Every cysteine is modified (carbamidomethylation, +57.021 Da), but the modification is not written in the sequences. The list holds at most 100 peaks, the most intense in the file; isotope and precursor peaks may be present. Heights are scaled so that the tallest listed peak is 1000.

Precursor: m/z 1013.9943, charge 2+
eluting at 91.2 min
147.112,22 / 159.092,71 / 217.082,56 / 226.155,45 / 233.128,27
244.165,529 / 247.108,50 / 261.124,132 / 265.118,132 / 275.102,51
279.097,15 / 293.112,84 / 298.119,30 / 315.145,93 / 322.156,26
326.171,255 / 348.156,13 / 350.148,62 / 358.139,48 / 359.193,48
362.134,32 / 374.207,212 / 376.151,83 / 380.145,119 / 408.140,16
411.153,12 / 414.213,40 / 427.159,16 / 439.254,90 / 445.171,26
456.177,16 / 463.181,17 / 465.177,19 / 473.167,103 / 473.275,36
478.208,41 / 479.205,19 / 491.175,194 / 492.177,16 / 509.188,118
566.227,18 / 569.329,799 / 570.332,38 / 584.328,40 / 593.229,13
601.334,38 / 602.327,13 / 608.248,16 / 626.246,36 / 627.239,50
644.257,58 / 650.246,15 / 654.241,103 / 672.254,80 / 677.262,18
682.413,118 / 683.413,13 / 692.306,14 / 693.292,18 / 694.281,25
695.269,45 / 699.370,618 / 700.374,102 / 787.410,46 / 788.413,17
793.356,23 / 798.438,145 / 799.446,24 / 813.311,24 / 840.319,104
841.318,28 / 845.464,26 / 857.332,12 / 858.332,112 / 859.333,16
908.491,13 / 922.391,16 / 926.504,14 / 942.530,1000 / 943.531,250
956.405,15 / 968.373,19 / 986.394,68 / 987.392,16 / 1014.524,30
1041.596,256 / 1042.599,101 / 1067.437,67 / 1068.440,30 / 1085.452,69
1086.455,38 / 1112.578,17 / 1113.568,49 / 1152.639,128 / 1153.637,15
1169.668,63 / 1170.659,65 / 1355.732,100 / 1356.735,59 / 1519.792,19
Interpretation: EYTDYWQVPYLPLDPK (prob. 99%)
Mods: none | Theoretical neutral mass: 2025.9724 Da | Precursor error: +0.8 ppm | Bonds covered: 11 of 15 | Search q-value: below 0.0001 | Source protein: 2-isopropylmalate synthase (SMACR_05453, A0A8S8ZLV2) | Residues: 361-376 | Observed mass: 2025.974 Da | Residues whose order the peaks leave open: E1-Y2, T3-D4, P9-Y10, P12-L13
Assigned peaks:
mz,ion
147.112,y(1)+
244.165,y(2)+
359.193,y(3)+
569.329,y(5)+
682.413,y(6)+
942.530,y(8)+
1041.596,y(9)+
1169.668,y(10)+
1355.732,y(11)+
293.112,b(2)+
509.188,b(4)+
672.254,b(5)+
858.332,b(6)+
986.394,b(7)+
1085.452,b(8)+
226.155,y(2)-H2O+
1152.639,y(10)-NH3+
275.102,b(2)-H2O+
376.151,b(3)-H2O+
491.175,b(4)-H2O+
654.241,b(5)-H2O+
840.319,b(6)-H2O+
968.373,b(7)-H2O+
1067.437,b(8)-H2O+
265.118,a(2)+
644.257,a(5)+
217.082,int(TD)
233.128,int(PY-CO)
261.124,int(PY)
279.097,int(DY)
315.145,int(WQ)
322.156,int(YW-CO)
326.171,int(PLD)
350.148,int(YW)
362.134,int(YTD-H2O)
374.207,int(PYL)
380.145,int(YTD)
414.213,int(WQV)
439.254,int(LPLD)
465.177,int(DYW)
473.275,int(VPYL)
478.208,int(YWQ)
566.227,int(TDYW)
699.370,int(PYLPLD)
159.092,immonium W
492.177,b(4)-H2O+ iso1
570.332,y(5)+ iso1
683.413,y(6)+ iso1
700.374,int(PYLPLD) iso1
841.318,b(6)-H2O+ iso1
859.333,b(6)+ iso1
943.531,y(8)+ iso1
987.392,b(7)+ iso1
1042.599,y(9)+ iso1
1068.440,b(8)-H2O+ iso1
1086.455,b(8)+ iso1
1153.637,y(10)-NH3+ iso1
1356.735,y(11)+ iso1

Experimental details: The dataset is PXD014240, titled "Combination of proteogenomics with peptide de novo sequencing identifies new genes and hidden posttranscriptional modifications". The sample under study is from Sordaria macrospora. The sample: strain: R19027 (wild type); genotype: wild type; genome: PRJNA391581; material: mycelium; time: 7 days; medium: BMM liquid medium; method: trypsin digestion, pH 8. The digest was prepared with trypsin.